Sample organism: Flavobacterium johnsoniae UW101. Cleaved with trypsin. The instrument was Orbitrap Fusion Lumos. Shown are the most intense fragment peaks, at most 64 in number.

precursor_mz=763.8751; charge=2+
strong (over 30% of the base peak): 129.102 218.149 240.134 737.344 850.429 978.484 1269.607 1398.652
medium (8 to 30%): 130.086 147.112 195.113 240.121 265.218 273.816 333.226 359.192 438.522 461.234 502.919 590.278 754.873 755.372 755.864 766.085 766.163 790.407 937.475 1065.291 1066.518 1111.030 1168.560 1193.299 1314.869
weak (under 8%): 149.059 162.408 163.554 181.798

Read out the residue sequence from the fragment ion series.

The precursor's neutral mass is 1525.736 Da, given m/z 763.8751 and charge 2+.

We read the y series from the C-terminus, starting from water plus a proton (19.018):
y1 147.112: +128.094 = K
y2 218.149: +71.037 = A
y4 461.234: +243.085 = possibly D + Q, or E + N, or G + W (order not shown)
y5 590.278: +129.044 = E
y6 737.344: +147.066 = F
y7 850.429: +113.085 = L/I
y8 978.484: +128.055 = Q
y9 1168.560: +190.076 = W(+3.99)
y10 1269.607: +101.047 = T
y11 1398.652: +129.045 = E
Gap between the last y ion and the whole peptide (MH+): 128.09 = K

With a proton (1.007) as the starting point, the b ladder from the N-terminus reads:
b? 359.192: +358.185 = a gap, not read here
b? 790.407: +431.215 = a gap, not read here
b? 937.475: +147.068 = F
b? 1066.518: +129.043 = E

These singly charged ions give only part of the sequence: KETW(+3.99)QLFE[243.085]AK. Read L as L or I.

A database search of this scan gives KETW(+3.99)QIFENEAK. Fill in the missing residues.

The gap of 243.085 is NE, calculated 243.086.
Total: 1525.741 Da calculated, 1525.736 Da from the precursor.

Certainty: 90%
Assigned peaks: 129.102 y1-18, 130.086 y1-17, 147.112 y1, 218.149 y2, 240.134 b2-18, 359.192 b3, 461.234 y4, 590.278 y5, 737.344 y6, 754.873 prec-18^2, 755.372 prec-18^2 iso1, 790.407 b6, 850.429 y7, 937.475 b7, 978.484 y8, 1066.518 b8, 1168.560 y9, 1269.607 y10, 1398.652 y11